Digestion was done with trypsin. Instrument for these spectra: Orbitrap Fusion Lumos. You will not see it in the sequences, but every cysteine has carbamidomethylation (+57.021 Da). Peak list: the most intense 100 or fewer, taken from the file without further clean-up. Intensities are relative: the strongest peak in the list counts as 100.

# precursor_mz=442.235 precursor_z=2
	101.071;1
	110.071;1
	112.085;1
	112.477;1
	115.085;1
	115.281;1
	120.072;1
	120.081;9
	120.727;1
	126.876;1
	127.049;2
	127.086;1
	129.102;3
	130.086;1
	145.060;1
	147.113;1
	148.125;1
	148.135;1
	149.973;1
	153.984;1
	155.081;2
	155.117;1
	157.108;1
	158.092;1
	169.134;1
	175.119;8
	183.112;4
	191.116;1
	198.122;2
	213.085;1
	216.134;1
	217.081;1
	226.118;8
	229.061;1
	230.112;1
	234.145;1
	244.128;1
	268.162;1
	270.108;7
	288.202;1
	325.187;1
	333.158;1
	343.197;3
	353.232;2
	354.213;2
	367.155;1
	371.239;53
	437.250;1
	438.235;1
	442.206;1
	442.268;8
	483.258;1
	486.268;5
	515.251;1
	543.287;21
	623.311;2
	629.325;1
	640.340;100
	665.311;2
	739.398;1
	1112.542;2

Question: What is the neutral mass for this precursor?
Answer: Computed: 882.455 Da. Method: (m/z − 1.00728) × 2.

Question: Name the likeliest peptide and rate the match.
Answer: GSVPGDPVR (99%)

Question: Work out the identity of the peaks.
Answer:
- R-NH3 immonium, 112.09
- b2-H2O, 127.05
- int. PG-CO, 127.09
- b2, 145.06
- int. PG, 155.08
- y1-H2O, 157.11
- y1-NH3, 158.09
- y1, 175.12
- int. DP, 213.09
- a3, 216.13
- b3-H2O, 226.12
- b3, 244.13
- int. PGD, 270.11
- y3-H2O, 353.23
- y3-NH3, 354.21
- y3, 371.24
- y4, 486.27
- y5, 543.29
- y6-NH3, 623.31
- y6, 640.34
- y7, 739.40

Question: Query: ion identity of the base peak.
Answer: m/z 640.340 = y6; the last 6 residues (PGDPVR), charge 1+.

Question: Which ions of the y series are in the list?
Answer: y1, y3, y4, y5, y6 and y7.